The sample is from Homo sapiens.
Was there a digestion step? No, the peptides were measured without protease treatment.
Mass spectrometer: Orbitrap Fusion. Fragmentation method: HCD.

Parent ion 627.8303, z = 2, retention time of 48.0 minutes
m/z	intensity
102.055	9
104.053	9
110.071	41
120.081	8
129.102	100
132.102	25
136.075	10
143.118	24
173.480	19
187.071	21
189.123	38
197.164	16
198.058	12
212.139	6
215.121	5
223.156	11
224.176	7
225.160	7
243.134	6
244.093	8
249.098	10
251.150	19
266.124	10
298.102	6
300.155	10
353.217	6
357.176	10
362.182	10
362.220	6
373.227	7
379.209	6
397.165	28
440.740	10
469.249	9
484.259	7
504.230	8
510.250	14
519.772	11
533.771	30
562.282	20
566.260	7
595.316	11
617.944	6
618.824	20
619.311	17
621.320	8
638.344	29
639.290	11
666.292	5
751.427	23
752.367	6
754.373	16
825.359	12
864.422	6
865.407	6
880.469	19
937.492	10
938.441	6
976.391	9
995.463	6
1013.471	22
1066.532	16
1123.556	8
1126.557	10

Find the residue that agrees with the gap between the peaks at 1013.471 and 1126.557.
The distance between the peaks is 113.086, which fits the residue mass of leucine or isoleucine (L/I), 113.084.

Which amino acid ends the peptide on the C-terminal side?
Leucine or isoleucine, i.e. L/I.

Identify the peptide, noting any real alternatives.
* KIMQHLEGEGL (99%)

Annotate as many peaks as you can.
- y1, 132.102
- y2, 189.123
- y5, 504.230
- y7, 754.373
- y9, 1013.471
- y10, 1126.557
- b3, 373.227
- b5, 638.344
- b6, 751.427
- b7, 880.469
- b7++, 440.740
- b8, 937.492
- b8++, 469.249
- b9, 1066.532
- b9++, 533.771
- b10, 1123.556
- b10++, 562.282
- y3-H2O, 300.155
- y4-H2O, 357.176
- y8-H2O, 864.422
- y8-NH3, 865.407
- y9-H2O, 995.463
- b2-H2O, 224.176
- b2-NH3, 225.160
- b4-NH3, 484.259
- b5-NH3, 621.320
- p-H2O++, 618.824
- p-NH3++, 619.311
- internal EG, 187.071
- internal HL-CO, 223.156
- internal LE, 243.134
- internal GEG, 244.093
- internal HL, 251.150
- internal QH, 266.124
- internal QHL, 379.209
- internal MQH, 397.165
- internal IMQH, 510.250
- imm. E, 102.055
- imm. M, 104.053
- imm. H, 110.071

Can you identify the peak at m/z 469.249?
Identity of m/z 469.249: b8++ - the first 8 residues (KIMQHLEG), charge 2+.